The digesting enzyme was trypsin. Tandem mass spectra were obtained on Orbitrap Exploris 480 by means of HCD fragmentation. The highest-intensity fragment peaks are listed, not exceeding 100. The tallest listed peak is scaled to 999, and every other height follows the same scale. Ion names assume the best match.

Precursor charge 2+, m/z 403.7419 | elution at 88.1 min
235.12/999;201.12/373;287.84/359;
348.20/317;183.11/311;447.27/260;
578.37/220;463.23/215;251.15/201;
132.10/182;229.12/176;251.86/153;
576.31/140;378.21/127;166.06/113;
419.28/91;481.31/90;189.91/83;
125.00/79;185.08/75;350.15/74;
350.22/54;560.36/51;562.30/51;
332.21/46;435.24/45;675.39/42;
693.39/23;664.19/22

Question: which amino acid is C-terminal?
The residue is leucine or isoleucine (L/I).

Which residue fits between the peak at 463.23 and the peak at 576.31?
The gap is 113.08, which matches leucine or isoleucine (L/I), residue mass 113.08.

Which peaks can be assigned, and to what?
132.10	y1 +L
481.31	y4 +HLV
578.37	y5 +P
693.39	y6 +D
229.12	b2 +LD
463.23	b4 +PH
576.31	b5 +L
675.39	b6 +V
201.12	a2
435.24	a4
348.20	PHL internal
350.15	DPH internal
350.22	HLV internal
447.27	PHLV internal

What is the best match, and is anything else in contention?
LDPHLVL (secure)

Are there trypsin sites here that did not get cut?
No missed sites.

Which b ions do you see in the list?
b2, b4, b5 and b6.